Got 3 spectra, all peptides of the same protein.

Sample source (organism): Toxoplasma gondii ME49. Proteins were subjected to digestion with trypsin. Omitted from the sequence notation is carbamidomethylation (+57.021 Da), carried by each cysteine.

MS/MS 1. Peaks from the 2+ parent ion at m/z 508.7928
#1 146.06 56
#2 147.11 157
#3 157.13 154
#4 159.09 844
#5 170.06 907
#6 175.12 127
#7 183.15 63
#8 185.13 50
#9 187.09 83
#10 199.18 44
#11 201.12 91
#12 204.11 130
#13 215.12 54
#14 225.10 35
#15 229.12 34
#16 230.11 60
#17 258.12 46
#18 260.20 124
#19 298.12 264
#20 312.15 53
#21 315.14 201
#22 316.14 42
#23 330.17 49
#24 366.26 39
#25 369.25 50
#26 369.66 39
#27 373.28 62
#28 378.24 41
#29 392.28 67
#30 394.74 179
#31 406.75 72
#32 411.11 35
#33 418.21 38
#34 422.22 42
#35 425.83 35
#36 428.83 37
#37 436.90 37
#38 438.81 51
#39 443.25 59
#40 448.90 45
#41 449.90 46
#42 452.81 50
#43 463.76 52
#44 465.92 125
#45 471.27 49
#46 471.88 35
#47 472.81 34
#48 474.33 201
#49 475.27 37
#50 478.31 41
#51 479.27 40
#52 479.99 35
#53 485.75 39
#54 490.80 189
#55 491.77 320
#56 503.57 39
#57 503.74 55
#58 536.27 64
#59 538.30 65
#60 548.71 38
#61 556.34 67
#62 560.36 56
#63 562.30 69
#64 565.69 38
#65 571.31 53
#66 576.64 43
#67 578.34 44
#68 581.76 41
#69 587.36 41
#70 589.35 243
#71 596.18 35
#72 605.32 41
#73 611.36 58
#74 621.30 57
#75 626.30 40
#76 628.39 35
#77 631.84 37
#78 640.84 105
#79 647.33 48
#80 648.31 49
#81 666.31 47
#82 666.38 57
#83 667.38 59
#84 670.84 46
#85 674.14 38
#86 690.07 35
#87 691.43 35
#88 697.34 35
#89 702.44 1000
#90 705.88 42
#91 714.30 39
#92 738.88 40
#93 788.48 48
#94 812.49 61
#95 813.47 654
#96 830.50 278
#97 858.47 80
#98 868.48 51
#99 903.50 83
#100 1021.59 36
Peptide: WQIDTLLK 0.99
Fragment assignments:
147.11 → y1
159.09 → immonium W
201.12 → ID-CO internal
229.12 → ID internal
260.20 → y2
298.12 → b2-NH3
312.15 → IDT-H2O internal
315.14 → b2
330.17 → IDT internal
373.28 → y3
406.75 → y7-H2O++
443.25 → IDTL internal
474.33 → y4
589.35 → y5
702.44 → y6
812.49 → y7-H2O
813.47 → y7-NH3
830.50 → y7

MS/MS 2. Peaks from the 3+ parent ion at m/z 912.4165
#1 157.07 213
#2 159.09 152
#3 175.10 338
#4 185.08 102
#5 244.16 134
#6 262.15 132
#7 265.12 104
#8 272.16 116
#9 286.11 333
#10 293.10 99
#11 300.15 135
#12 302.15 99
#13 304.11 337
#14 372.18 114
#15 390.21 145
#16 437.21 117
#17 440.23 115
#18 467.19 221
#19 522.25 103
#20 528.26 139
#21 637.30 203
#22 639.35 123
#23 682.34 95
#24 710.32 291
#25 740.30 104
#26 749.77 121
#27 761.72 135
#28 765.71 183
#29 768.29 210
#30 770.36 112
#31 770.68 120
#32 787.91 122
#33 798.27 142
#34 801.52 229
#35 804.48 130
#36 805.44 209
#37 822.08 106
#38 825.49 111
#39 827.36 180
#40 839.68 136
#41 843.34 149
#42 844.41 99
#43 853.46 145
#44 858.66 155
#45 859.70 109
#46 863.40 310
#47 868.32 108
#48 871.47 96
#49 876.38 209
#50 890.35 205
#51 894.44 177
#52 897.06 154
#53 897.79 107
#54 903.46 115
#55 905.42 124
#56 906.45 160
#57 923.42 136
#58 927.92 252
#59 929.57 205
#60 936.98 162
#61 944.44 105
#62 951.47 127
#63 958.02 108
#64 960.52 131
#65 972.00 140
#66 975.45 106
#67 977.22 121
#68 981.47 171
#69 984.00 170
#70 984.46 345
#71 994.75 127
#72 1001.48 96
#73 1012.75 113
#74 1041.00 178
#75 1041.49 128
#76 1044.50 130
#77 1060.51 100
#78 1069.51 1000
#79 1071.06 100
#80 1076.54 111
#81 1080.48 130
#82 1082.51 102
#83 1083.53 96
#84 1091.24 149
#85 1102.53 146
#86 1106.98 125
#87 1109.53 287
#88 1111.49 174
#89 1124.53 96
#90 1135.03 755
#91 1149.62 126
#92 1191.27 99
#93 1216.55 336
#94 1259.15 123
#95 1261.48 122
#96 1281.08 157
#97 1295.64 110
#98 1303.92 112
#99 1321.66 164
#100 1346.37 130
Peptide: SSEYMGLLEWDEWKENTSIFDR 0.99
Fragment assignments:
159.09 → immonium W
286.11 → b3-H2O
304.11 → b3
437.21 → y3
770.36 → y12++
863.40 → y13++
927.92 → y14++
975.45 → y15-H2O++
981.47 → y8
984.46 → y15++
1041.00 → y16++
1060.51 → y17-H2O++
1069.51 → y17++
1135.03 → y18++
1216.55 → y19++
1295.64 → y10

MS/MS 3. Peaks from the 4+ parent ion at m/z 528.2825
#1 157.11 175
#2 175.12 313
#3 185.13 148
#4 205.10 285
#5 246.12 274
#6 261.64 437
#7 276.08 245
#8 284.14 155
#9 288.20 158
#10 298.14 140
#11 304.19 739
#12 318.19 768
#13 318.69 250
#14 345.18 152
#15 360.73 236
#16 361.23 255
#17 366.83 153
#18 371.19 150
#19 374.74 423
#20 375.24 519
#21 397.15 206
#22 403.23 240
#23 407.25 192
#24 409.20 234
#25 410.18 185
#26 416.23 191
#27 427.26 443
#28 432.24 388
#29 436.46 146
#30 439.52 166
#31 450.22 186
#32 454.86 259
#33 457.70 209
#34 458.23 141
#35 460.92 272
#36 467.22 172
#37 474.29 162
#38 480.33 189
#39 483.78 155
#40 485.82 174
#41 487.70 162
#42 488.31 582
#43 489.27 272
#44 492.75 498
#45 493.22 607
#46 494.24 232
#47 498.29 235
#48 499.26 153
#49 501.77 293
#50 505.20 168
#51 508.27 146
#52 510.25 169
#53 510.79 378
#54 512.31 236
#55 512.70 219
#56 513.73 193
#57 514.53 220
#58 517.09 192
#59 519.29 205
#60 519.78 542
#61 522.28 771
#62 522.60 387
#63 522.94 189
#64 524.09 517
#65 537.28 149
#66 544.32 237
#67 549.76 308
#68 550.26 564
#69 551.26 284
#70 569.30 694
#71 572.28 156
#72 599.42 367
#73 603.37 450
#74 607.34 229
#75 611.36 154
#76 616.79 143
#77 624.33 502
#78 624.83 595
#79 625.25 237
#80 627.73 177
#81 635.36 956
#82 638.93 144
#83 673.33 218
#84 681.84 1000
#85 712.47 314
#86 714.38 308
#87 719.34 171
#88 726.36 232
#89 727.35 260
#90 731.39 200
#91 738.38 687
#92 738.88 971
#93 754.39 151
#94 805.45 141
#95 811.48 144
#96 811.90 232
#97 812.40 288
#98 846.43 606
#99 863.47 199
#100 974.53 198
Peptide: HRDILLDCLKDQDLSLR 0.99
Fragment assignments:
205.10 → b3++
261.64 → b4++
288.20 → y2
318.19 → b5++
409.20 → b3
432.24 → b7++
522.28 → b4
544.32 → y9++
624.33 → y10++
624.83 → y10++ iso1
635.36 → b5
673.33 → y11-NH3++
681.84 → y11++
714.38 → y6-NH3
738.38 → y12++
738.88 → y12++ iso1
754.39 → b12++
811.90 → b13++
812.40 → b13++ iso1
846.43 → y7
863.47 → b7
974.53 → y8

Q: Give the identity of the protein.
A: AP-1 complex subunit gamma (TGME49_313670, A0A125YFF4).

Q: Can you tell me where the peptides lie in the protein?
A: HRDILLDCLKDQDLSLR (346-362), WQIDTLLK (418-425), SSEYMGLLEWDEWKENTSIFDR (581-602).

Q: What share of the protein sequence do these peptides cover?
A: Residues covered: 47; residues in the protein: 1010; coverage: 5%.